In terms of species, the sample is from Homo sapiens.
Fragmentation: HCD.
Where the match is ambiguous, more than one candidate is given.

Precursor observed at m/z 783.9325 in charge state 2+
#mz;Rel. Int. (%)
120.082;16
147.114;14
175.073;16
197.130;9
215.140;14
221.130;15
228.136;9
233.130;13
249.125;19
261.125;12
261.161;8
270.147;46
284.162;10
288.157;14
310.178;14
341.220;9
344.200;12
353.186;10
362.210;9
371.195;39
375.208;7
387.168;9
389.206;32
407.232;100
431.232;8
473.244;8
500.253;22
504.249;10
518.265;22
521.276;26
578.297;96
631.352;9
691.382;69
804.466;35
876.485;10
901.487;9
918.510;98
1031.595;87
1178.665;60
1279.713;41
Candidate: SSLTFLNLLGNPYK [near certain, 99%]
Mods: none | Theoretical neutral mass: 1565.8453 Da | From protein: Toll-like receptor 2 (TLR2, O60603) | Precursor neutral mass: 1565.850 Da | Order not shown by the fragments: none
Explained peaks:
147.114 → y1
310.178 → y2
407.232 → y3
521.276 → y4
578.297 → y5
691.382 → y6
804.466 → y7
918.510 → y8
1031.595 → y9
1178.665 → y10
1279.713 → y11
175.073 → b2
288.157 → b3
389.206 → b4
876.485 → b8
504.249 → y4-NH3
901.487 → y8-NH3
270.147 → b3-H2O
371.195 → b4-H2O
518.265 → b5-H2O
631.352 → b6-H2O
197.130 → internal-LT-H2O
215.140 → internal-LT
221.130 → internal-TF-CO
228.136 → internal-LN
233.130 → internal-PY-CO
249.125 → internal-TF
261.125 → internal-PY
261.161 → internal-FL
341.220 → internal-LNL
344.200 → internal-LTF-H2O
362.210 → internal-LTF
375.208 → internal-FLN
120.082 → Imm-F